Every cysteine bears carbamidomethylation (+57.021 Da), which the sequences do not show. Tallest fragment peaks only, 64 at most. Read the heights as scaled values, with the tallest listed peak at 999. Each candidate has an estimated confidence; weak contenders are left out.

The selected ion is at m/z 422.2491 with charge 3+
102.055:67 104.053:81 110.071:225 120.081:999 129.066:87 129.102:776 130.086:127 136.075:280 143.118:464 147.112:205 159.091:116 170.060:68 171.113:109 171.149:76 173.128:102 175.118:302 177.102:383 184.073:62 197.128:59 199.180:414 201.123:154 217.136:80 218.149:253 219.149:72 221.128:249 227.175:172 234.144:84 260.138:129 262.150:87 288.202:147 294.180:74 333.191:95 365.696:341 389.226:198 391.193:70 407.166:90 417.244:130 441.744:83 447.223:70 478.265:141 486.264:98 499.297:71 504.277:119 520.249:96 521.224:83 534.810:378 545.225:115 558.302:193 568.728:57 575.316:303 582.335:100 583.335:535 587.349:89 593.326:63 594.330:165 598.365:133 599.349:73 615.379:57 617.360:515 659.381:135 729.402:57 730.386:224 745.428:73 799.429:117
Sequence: VPLRPDGLLER
Confidence: 99%
Modifications: none | Elemental formula: C56H97N17O16 | Precursor mass error: -3.5 ppm | Intensity explained: 18% | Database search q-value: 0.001
Fragment ions: E immonium 102.055, y1 175.118, b2 197.128, y5^2+ 294.180, y10^3+ 389.226, y3 417.244, y8^2+ 478.265, y9^2+ 534.810, y10^2+ 583.335, y5 587.349, y7 799.429

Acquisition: The material is from Actinia fragacea. The protease used was trypsin. Source instrument: Q Exactive HF.